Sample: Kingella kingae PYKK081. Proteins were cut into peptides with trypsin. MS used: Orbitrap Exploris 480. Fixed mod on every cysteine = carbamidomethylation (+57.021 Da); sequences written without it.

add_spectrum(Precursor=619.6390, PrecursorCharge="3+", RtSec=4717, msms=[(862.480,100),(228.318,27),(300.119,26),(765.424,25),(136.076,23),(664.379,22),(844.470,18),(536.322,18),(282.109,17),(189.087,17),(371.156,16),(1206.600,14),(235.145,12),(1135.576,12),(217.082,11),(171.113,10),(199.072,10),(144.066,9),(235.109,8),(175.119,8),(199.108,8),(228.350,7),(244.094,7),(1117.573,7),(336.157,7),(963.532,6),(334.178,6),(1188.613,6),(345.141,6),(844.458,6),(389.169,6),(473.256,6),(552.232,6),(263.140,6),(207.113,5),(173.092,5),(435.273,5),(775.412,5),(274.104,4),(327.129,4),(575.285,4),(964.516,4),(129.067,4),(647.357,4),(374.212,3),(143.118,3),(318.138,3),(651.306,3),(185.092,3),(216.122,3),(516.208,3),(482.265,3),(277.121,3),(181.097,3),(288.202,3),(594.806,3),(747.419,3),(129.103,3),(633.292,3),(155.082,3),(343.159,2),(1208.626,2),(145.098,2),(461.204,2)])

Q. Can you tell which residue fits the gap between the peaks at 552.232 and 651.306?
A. Between the peaks lies a gap of 99.074, matching valine (V), for which the residue mass is 99.068.

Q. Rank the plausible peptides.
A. DTTAYVAGDTPTQTFLR
ID confidence: secure
Competing matches: none

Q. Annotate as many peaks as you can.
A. 129.067 is int(AG), 136.076 is imm. Y, 143.118 is int(VA-CO), 145.098 is int(TA-CO), 155.082 is int(TA-H2O), 171.113 is int(VA), 173.092 is int(TA), 175.119 is y1, 181.097 is int(TP-H2O), 189.087 is a2, 199.072 is b2-H2O, 199.108 is int(TP), 207.113 is int(AY-CO), 217.082 is b2, 235.109 is int(AY), 235.145 is int(YV-CO), 244.094 is int(AGD), 263.140 is int(YV), 274.104 is int(GDT), 288.202 is y2, 300.119 is b3-H2O, 334.178 is int(AYV), 336.157 is int(TAY), 345.141 is int(AGDT), 371.156 is b4-H2O, 374.212 is y6-H2O++, 389.169 is b4, 435.273 is y3, 473.256 is y8-H2O++, 482.265 is y8++, 536.322 is y4, 552.232 is b5, 575.285 is int(PTQTF), 594.806 is y11-H2O++, 633.292 is b6-H2O, 647.357 is y5-NH3, 651.306 is b6, 664.379 is y5, 747.419 is y6-H2O, 765.424 is y6, 844.470 is y7-H2O, 862.480 is y7, 963.532 is y8, 1117.573 is y10-H2O, 1135.576 is y10, 1188.613 is y11-H2O, 1206.600 is y11